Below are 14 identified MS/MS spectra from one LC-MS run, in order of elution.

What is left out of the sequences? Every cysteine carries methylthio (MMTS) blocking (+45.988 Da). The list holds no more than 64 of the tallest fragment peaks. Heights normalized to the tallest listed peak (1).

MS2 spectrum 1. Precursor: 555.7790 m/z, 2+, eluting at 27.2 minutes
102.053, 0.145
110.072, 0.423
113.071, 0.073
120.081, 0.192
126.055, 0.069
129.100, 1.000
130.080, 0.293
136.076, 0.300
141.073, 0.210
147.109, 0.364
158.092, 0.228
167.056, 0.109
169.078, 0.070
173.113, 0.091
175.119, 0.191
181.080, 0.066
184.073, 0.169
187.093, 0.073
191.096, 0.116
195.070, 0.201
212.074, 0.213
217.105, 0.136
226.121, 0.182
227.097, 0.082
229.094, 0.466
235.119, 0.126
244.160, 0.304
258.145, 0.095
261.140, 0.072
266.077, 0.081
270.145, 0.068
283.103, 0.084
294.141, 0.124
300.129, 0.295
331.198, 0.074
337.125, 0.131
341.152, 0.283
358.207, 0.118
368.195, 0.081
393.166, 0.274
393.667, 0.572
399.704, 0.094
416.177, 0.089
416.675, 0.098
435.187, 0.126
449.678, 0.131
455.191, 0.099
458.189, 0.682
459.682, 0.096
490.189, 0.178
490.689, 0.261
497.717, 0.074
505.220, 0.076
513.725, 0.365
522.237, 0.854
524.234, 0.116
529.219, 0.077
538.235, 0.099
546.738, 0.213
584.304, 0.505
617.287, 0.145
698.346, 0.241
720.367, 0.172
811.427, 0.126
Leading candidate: NNALNPENPK
P(correct): 90%
Other possibilities: nothing close
Bond coverage: 5 of 9
Observed mass: 1109.543 Da
Peak assignments:
* 229.094 = b2
* 283.103 = b3-NH3
* 300.129 = b3
* 358.207 = y3
* 584.304 = y5
* 698.346 = y6
* 811.427 = y7

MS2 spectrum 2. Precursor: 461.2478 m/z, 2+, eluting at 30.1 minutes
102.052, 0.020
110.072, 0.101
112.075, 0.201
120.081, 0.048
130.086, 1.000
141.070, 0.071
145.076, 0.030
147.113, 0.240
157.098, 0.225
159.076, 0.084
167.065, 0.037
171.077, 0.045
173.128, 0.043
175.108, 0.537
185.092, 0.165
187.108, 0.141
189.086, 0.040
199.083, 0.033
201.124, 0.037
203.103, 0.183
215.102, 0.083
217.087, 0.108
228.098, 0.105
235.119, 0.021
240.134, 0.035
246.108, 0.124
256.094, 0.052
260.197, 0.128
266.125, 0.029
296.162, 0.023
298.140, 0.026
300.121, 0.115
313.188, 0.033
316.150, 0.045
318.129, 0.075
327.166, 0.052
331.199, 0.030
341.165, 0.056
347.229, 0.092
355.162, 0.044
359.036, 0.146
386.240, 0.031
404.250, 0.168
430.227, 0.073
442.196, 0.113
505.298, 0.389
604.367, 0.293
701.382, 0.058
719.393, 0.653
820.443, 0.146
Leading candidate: TTDVTGSIK
P(correct): 99%
Other possibilities: nothing close
Bond coverage: 8 of 8
Protein match: Elongation factor Tu (tuf, A8FKQ5)
Observed mass: 920.481 Da
Peak assignments:
* 130.086 = y1-NH3
* 147.113 = y1
* 159.076 = internal-TG
* 173.128 = internal-VT-CO
* 175.108 = a2
* 185.092 = b2-H2O
* 187.108 = internal-DV-CO
* 201.124 = internal-VT
* 203.103 = b2
* 215.102 = internal-DV
* 228.098 = internal-TGS-H2O
* 246.108 = internal-TGS
* 260.197 = y2
* 298.140 = internal-TDV-H2O
* 300.121 = b3-H2O
* 316.150 = internal-TDV
* 318.129 = b3
* 347.229 = y3
* 386.240 = y4-H2O
* 404.250 = y4
* 505.298 = y5
* 604.367 = y6
* 701.382 = y7-H2O
* 719.393 = y7
* 820.443 = y8

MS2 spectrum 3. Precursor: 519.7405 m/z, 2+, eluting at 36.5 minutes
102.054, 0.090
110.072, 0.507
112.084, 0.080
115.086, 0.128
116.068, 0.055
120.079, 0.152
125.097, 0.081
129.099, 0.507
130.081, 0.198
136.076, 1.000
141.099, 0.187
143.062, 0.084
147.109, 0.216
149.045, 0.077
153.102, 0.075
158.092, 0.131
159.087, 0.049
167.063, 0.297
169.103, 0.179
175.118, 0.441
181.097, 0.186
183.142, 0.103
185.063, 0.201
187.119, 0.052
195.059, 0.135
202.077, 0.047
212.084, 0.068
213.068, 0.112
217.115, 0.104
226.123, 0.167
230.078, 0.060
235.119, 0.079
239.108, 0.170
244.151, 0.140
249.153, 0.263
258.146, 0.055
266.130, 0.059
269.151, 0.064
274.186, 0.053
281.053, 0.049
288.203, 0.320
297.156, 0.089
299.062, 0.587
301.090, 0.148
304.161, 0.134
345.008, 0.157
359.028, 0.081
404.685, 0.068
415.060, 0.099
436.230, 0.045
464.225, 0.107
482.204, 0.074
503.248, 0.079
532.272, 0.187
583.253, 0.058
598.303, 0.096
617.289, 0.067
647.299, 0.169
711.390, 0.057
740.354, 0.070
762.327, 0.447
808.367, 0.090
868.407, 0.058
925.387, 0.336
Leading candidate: IYDDVEER
P(correct): 99%
Other possibilities: nothing close
Bond coverage: 6 of 7
Observed mass: 1037.466 Da
Peak assignments:
* 102.054 = imm E
* 136.076 = imm Y
* 158.092 = y1-NH3
* 175.118 = y1
* 304.161 = y2
* 532.272 = y4
* 647.299 = y5
* 762.327 = y6
* 925.387 = y7

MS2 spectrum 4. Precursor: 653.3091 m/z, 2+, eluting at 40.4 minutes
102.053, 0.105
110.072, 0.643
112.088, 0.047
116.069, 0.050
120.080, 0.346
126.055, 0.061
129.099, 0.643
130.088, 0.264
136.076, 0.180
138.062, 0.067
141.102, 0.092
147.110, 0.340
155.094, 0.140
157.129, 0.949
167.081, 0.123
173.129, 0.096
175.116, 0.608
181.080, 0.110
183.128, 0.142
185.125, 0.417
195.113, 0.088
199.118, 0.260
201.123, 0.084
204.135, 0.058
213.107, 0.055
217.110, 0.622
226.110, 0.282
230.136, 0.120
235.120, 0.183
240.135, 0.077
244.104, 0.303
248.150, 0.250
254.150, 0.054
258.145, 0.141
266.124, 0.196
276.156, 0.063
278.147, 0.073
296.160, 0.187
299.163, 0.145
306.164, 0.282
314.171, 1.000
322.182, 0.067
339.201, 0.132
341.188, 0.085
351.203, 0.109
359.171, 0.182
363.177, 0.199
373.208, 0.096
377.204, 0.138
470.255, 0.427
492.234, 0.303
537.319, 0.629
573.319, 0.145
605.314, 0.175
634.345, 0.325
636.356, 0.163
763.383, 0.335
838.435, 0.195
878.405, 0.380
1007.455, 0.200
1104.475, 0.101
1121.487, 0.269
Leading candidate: ALNEDGTIDETK
P(correct): 85%
Other possibilities: something unlisted [15%]
Bond coverage: 7 of 11
Observed mass: 1304.604 Da
Peak assignments:
* 130.088 = y1-NH3
* 377.204 = y3
* 492.234 = y4
* 605.314 = y5
* 763.383 = y7
* 878.405 = y8
* 1007.455 = y9
* 1104.475 = y10-NH3
* 1121.487 = y10

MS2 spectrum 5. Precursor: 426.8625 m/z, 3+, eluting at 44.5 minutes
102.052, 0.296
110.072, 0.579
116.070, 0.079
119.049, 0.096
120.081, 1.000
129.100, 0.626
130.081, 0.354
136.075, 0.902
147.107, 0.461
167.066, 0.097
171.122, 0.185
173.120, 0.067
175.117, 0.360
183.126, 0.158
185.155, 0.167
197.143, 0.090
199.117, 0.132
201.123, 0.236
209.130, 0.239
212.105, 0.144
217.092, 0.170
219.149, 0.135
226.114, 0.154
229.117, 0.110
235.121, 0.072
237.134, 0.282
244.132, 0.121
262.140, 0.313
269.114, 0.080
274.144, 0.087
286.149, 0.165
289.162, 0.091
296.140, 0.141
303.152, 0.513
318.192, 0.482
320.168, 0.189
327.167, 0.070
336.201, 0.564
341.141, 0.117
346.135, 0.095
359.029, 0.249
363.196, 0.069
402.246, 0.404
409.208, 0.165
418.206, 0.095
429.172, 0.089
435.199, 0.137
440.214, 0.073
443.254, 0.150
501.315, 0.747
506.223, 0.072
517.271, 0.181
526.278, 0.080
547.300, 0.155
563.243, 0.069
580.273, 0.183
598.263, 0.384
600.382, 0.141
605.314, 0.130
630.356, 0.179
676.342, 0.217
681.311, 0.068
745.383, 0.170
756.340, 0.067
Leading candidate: YRYDTGNFDK
P(correct): 99%
Other possibilities: nothing close
Bond coverage: 5 of 9
Protein match: Major outer membrane protein (porA, P80672)
Observed mass: 1277.566 Da
Peak assignments:
* 120.081 = imm F
* 136.075 = imm Y
* 244.132 = y2-H2O
* 262.140 = y2
* 320.168 = b2
* 409.208 = y3
* 435.199 = internal-RYD
* 506.223 = y4-NH3
* 563.243 = y5-NH3
* 580.273 = y5
* 598.263 = b4

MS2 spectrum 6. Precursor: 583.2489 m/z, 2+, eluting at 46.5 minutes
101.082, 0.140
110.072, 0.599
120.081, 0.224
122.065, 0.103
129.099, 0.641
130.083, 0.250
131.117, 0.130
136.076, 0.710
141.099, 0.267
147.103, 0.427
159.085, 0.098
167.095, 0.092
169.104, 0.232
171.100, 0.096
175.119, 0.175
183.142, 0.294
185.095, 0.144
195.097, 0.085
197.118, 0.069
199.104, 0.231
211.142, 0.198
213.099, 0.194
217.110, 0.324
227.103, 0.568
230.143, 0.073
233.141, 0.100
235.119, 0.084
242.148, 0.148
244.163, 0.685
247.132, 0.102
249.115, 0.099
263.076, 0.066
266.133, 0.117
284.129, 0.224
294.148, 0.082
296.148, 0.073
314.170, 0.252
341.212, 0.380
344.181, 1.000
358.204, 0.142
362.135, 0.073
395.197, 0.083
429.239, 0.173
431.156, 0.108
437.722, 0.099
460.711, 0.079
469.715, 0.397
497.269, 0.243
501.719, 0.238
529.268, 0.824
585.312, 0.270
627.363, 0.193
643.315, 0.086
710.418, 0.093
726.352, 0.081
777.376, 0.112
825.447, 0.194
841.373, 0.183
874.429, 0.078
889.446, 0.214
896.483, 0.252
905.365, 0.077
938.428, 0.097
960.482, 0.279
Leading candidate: YPDM(+15.99)TFTM(+15.99)K
P(correct): 90%
Other possibilities: nothing close
Bond coverage: 5 of 8
Observed mass: 1164.483 Da
Peak assignments:
* 120.081 = imm F
* 136.076 = imm Y
* 294.148 = y2
* 395.197 = y3
* 501.719 = y8 2+
* 643.315 = y5
* 726.352 = y6-CH4SO
* 841.373 = y7-CH4SO
* 905.365 = y7
* 938.428 = y8-CH4SO

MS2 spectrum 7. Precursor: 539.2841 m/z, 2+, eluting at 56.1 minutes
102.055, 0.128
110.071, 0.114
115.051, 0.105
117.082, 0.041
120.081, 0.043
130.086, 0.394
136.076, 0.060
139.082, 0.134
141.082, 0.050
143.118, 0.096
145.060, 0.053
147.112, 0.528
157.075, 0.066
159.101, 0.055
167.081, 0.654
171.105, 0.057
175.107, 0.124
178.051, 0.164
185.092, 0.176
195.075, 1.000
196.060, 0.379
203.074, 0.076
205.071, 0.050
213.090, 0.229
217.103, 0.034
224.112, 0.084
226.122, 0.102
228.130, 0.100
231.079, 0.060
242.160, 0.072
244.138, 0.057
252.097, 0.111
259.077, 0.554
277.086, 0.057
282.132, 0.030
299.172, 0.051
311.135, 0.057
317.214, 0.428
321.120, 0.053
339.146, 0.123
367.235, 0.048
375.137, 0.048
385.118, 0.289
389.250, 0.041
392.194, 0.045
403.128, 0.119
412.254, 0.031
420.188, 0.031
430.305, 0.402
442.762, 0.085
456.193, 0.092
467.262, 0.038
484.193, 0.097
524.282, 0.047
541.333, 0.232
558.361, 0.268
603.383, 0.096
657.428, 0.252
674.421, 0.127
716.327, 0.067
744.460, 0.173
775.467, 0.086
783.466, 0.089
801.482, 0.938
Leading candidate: EM(+15.99)GSVQLGIK
P(correct): 99%
Other possibilities: nothing close
Bond coverage: 7 of 9
Observed mass: 1076.554 Da
Peak assignments:
* 102.055 = a1
* 130.086 = y1-NH3
* 145.060 = internal-GS
* 147.112 = y1
* 259.077 = b2-H2O
* 277.086 = b2
* 299.172 = internal-QLG
* 317.214 = y3
* 403.128 = b4-H2O
* 412.254 = internal-QLGI
* 430.305 = y4
* 541.333 = y5-NH3
* 558.361 = y5
* 657.428 = y6
* 744.460 = y7
* 783.466 = y8-H2O
* 801.482 = y8

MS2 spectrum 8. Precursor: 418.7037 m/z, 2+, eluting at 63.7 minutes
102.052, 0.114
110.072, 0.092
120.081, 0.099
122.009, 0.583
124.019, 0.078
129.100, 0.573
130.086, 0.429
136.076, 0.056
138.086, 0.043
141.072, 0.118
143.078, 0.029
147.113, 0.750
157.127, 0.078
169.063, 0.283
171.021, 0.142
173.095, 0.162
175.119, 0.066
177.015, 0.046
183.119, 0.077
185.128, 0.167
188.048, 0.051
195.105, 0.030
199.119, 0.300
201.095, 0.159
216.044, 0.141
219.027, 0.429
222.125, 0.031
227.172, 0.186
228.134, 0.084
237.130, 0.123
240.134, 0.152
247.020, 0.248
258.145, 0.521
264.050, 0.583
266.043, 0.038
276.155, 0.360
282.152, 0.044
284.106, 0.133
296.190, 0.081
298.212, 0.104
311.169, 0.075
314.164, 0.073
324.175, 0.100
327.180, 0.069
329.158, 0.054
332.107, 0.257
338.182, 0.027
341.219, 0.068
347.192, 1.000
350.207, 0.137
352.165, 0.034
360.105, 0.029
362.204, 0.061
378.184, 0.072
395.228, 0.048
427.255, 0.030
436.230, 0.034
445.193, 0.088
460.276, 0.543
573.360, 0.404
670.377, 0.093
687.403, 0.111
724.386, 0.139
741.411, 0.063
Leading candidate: CNLLAEK
P(correct): 99%
Other possibilities: nothing close
Bond coverage: 6 of 6
Protein match: Alpha-2-HS-glycoprotein (AHSG, P12763)
Observed mass: 835.393 Da
Peak assignments:
* 122.009 = a1
* 130.086 = y1-NH3
* 147.113 = y1
* 185.128 = internal-LA
* 222.125 = y4-NH3 2+
* 228.134 = internal-NL
* 247.020 = b2-NH3
* 258.145 = y2-H2O
* 264.050 = b2
* 276.155 = y2
* 298.212 = internal-LLA
* 341.219 = internal-NLL
* 347.192 = y3
* 360.105 = b3-NH3
* 427.255 = internal-LLAE
* 460.276 = y4
* 573.360 = y5
* 670.377 = y6-NH3
* 687.403 = y6

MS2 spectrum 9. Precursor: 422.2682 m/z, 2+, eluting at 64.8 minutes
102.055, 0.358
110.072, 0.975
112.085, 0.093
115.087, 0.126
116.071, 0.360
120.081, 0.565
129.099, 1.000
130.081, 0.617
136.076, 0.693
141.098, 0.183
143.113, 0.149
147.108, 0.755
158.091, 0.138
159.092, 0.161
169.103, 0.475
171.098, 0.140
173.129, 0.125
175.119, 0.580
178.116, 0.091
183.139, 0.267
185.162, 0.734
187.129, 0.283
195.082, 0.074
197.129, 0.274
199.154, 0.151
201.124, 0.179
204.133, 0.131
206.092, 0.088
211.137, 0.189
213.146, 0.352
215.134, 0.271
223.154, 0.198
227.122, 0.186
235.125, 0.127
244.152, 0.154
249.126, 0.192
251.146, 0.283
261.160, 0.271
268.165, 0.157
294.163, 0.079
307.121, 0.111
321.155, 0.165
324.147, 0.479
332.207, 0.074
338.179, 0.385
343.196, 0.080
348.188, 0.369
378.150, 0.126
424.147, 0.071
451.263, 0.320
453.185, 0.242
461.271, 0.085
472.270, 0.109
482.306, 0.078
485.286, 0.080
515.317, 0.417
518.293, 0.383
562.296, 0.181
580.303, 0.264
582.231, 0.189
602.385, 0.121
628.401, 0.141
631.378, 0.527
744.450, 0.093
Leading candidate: VLLGLSGGK
P(correct): 90%
Other possibilities: nothing close
Bond coverage: 5 of 8
Observed mass: 842.522 Da
Peak assignments:
* 185.162 = a2
* 204.133 = y2
* 348.188 = y4
* 461.271 = y5
* 518.293 = y6
* 631.378 = y7

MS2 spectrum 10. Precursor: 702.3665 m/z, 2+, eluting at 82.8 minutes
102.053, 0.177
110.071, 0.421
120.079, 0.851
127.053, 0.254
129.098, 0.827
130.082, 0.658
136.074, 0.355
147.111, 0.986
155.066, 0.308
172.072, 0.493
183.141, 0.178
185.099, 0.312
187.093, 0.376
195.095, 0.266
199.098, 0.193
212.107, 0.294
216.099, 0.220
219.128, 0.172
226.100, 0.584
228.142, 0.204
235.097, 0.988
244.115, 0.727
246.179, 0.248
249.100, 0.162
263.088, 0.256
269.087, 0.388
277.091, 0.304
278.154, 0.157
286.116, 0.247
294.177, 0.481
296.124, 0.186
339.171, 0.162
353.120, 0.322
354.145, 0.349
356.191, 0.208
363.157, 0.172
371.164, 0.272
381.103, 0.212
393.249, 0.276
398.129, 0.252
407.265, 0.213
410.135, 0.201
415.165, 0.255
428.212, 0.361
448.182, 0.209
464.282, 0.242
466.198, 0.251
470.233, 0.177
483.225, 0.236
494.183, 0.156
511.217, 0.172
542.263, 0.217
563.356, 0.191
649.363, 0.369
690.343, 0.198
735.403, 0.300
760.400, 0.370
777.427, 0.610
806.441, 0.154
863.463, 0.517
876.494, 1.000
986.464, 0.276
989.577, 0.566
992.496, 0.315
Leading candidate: GNNELVQNQLFK
P(correct): 99%
Other possibilities: nothing close
Bond coverage: 9 of 11
Observed mass: 1402.718 Da
Peak assignments:
* 120.079 = imm F
* 147.111 = y1
* 172.072 = b2
* 269.087 = b3-NH3
* 286.116 = b3
* 294.177 = y2
* 356.191 = internal-NQL
* 371.164 = internal-QNQ
* 398.129 = b4-NH3
* 407.265 = y3
* 415.165 = b4
* 470.233 = internal-VQNQ
* 511.217 = b5-NH3
* 649.363 = y5
* 760.400 = y6-NH3
* 777.427 = y6
* 876.494 = y7
* 989.577 = y8
Apparently also in the isolation window: CLM(+15.99)EGAGDVAFVK [z=2] - y2 246.179, b2 263.088, y3 393.249, y5 563.356, y7 735.403, y8 806.441, y9 863.463

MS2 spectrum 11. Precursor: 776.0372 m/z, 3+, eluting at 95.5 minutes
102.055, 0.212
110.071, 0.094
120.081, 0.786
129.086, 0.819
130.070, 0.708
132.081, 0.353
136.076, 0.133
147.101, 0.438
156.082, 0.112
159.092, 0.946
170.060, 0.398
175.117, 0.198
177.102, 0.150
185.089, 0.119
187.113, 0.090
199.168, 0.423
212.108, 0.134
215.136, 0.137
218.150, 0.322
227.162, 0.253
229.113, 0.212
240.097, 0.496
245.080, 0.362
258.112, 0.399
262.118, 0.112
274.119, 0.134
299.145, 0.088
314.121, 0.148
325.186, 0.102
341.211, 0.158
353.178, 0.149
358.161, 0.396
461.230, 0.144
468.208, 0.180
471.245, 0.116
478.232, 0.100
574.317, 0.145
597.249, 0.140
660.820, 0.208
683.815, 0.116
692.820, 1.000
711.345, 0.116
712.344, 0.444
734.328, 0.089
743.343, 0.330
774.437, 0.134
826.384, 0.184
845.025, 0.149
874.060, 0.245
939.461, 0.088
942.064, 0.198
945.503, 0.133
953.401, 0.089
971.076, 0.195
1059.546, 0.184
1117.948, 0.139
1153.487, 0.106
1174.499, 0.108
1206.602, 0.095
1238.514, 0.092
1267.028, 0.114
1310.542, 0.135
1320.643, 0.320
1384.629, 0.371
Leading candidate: EQIDEILTPSNM(+15.99)LNPHMEAK
P(correct): 90%
Other possibilities: nothing close
Bond coverage: 8 of 19
Protein match: Aspartate ammonia-lyase (aspA, A0A5T2CP69)
Observed mass: 2325.090 Da
Peak assignments:
* 102.055 = a1
* 110.071 = imm H
* 218.150 = y2
* 240.097 = b2-H2O
* 258.112 = b2
* 299.145 = y5-H2O 2+
* 325.186 = internal-LNP
* 353.178 = b3-H2O
* 358.161 = internal-IDE
* 461.230 = y8-H2O 2+
* 468.208 = b4-H2O
* 471.245 = internal-IDEI
* 478.232 = y4
* 597.249 = b5-H2O
* 660.820 = y12-CH4SO 2+
* 683.815 = y12-H2O 2+
* 692.820 = y12 2+
* 711.345 = y13-CH4SO 2+
* 712.344 = y6
* 743.343 = y13 2+
* 826.384 = y7
* 939.461 = y8
* 1384.629 = y12

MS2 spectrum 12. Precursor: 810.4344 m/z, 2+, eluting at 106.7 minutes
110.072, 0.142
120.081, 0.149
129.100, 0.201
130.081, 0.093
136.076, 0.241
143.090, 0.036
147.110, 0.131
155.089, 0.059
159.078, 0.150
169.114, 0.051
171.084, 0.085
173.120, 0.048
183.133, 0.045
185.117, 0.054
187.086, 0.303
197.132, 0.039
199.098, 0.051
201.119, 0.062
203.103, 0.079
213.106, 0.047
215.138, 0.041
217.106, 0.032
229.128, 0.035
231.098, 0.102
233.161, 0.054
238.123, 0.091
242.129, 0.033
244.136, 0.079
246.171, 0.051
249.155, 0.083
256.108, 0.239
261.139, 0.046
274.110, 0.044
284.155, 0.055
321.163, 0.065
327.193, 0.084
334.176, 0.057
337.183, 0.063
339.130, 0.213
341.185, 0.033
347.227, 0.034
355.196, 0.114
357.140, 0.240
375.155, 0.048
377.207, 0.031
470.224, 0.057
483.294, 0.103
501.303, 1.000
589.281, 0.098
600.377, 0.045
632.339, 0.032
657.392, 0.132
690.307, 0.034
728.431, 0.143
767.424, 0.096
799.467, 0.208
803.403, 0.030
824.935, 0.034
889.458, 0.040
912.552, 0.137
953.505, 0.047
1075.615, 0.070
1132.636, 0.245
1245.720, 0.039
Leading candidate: DASTIGYLAAGVPGTVK
P(correct): 99%
Other possibilities: nothing close
Bond coverage: 11 of 16
Observed mass: 1618.854 Da
Peak assignments:
* 136.076 = imm Y
* 147.110 = y1
* 159.078 = a2
* 215.138 = internal-TI
* 334.176 = internal-IGY
* 347.227 = y3
* 355.196 = internal-VPGT
* 357.140 = b4-H2O
* 375.155 = b4
* 470.224 = b5-H2O
* 483.294 = y5-H2O
* 501.303 = y5
* 600.377 = y6
* 657.392 = y7
* 690.307 = b7-H2O
* 728.431 = y8
* 799.467 = y9
* 912.552 = y10
* 1075.615 = y11
* 1132.636 = y12
* 1245.720 = y13

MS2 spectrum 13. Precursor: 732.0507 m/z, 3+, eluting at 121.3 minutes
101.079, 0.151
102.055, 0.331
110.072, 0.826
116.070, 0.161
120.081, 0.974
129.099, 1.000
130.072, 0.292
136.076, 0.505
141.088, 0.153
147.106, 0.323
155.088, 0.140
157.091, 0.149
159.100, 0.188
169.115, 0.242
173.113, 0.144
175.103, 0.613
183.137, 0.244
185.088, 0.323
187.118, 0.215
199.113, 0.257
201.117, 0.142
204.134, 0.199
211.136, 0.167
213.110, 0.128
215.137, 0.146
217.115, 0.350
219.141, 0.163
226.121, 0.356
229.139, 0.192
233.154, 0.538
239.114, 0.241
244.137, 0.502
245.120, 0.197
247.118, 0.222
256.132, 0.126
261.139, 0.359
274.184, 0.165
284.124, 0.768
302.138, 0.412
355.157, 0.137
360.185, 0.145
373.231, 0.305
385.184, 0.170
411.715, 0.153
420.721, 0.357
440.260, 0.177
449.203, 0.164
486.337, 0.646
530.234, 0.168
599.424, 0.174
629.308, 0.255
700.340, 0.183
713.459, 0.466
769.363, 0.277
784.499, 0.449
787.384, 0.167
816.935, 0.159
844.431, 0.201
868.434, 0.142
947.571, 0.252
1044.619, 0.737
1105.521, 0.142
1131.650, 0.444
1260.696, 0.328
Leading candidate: DSVFIEDKESPYANILVVR
P(correct): 99%
Other possibilities: nothing close
Bond coverage: 12 of 18
Observed mass: 2193.130 Da
Peak assignments:
* 102.055 = imm E
* 120.081 = imm F
* 136.076 = imm Y
* 274.184 = y2
* 284.124 = b3-H2O
* 302.138 = b3
* 449.203 = b4
* 486.337 = y4
* 599.424 = y5
* 713.459 = y6
* 784.499 = y7
* 816.935 = y14 2+
* 947.571 = y8
* 1044.619 = y9
* 1131.650 = y10
* 1260.696 = y11

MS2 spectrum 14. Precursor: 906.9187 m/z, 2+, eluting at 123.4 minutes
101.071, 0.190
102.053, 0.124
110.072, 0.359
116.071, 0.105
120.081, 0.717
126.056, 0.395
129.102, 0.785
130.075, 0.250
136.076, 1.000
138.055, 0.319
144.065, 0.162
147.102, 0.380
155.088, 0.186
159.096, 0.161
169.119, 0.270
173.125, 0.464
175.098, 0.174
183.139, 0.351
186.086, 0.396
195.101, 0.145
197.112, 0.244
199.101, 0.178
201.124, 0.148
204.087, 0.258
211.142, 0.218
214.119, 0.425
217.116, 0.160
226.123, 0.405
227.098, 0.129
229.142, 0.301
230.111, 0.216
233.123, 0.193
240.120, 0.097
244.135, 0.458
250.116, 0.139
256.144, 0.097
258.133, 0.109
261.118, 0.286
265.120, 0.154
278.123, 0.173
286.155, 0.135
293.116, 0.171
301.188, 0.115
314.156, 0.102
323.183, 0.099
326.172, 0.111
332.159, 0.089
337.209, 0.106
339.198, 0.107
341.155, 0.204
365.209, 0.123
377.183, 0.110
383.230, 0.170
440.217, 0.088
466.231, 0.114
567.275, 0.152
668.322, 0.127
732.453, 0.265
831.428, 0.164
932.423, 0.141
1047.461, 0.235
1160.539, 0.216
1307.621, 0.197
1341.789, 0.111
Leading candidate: VNYEFLDTYTTGFDK
P(correct): 99%
Other possibilities: nothing close
Bond coverage: 9 of 14
Observed mass: 1811.823 Da
Peak assignments:
* 102.053 = imm E
* 120.081 = imm F
* 129.102 = y1-H2O
* 136.076 = imm Y
* 214.119 = b2
* 377.183 = b3
* 466.231 = y4
* 567.275 = y5
* 668.322 = y6
* 932.423 = y8
* 1047.461 = y9
* 1160.539 = y10
* 1307.621 = y11

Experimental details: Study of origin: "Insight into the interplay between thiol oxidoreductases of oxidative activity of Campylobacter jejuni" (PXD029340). Sample organism: Campylobacter jejuni subsp. jejuni 81116. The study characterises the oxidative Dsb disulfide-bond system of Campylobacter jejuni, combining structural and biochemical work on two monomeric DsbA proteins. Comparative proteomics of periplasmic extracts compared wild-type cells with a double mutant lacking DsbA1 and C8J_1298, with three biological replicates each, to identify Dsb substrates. The sample: strain: 81116; genome: CP000814; material: cells; extract: periplasmic proteins (osmotic shock, TCA precipitation); medium: BHI with 5% fetal bovine serum; time: 16-18 h; setting: microaerobic, 37 °C. Digestion of the proteins employed trypsin. Instrument = Q Exactive.